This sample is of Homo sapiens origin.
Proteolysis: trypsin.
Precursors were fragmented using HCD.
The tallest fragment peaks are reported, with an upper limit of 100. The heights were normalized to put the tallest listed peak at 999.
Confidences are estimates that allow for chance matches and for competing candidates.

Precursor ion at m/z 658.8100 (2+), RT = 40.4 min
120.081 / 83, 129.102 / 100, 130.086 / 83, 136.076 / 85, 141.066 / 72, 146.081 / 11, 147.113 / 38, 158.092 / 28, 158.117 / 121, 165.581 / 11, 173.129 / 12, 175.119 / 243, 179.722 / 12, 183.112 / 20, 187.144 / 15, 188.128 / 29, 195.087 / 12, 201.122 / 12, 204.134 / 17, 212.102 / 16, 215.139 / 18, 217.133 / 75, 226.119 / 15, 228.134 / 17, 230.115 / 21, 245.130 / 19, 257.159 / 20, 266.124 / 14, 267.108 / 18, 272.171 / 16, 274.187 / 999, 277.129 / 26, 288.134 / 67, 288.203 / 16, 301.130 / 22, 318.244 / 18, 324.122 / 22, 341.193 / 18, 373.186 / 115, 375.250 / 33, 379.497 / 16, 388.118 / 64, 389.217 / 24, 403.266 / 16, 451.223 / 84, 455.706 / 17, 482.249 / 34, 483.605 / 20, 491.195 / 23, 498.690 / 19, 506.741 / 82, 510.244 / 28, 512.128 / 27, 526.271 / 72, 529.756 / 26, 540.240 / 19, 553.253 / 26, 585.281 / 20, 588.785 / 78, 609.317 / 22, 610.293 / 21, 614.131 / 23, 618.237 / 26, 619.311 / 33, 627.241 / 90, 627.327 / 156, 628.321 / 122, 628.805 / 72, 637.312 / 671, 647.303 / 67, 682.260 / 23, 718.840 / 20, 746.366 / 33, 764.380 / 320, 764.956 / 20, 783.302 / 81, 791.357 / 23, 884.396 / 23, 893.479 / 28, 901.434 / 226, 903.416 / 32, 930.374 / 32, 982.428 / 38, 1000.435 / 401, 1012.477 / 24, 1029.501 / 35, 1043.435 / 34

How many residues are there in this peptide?
It contains 10 residues.

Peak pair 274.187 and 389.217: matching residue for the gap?
gap=115.030; residue=aspartate (D); residue mass=115.027

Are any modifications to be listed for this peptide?
Yes, it carries carbamylation on the N-terminus.

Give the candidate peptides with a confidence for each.
* (carb)-PFQHHTHDVR [almost certain, 99%]

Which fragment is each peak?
[(274.19, "y2+"), (764.38, "y6+"), (175.12, "y1+"), (901.43, "y7+"), (627.33, "y5+"), (451.22, "y7++"), (120.08, "immonium F"), (506.74, "y8-NH3++"), (588.79, "y9++"), (526.27, "y4+"), (141.07, "b1+"), (288.13, "b2+"), (1029.50, "y8+"), (1043.44, "b8+"), (746.37, "y6-H2O+"), (158.09, "y1-NH3+"), (553.25, "b4+"), (1012.48, "y8-NH3+"), (389.22, "y3+"), (791.36, "b6+"), (491.20, "int(HTHD)"), (609.32, "y5-H2O+"), (610.29, "y5-NH3+"), (257.16, "y2-NH3+"), (455.71, "b7-H2O++"), (266.12, "int(QH)")]

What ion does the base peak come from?
The peak at m/z 274.187 is y2+: the last 2 residues (VR), charge 1+.

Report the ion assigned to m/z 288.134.
The signal at m/z 288.134 corresponds to b2+, namely the first 2 residues (PF), charge 1+.

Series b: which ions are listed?
b1, b2, b4, b6 and b8.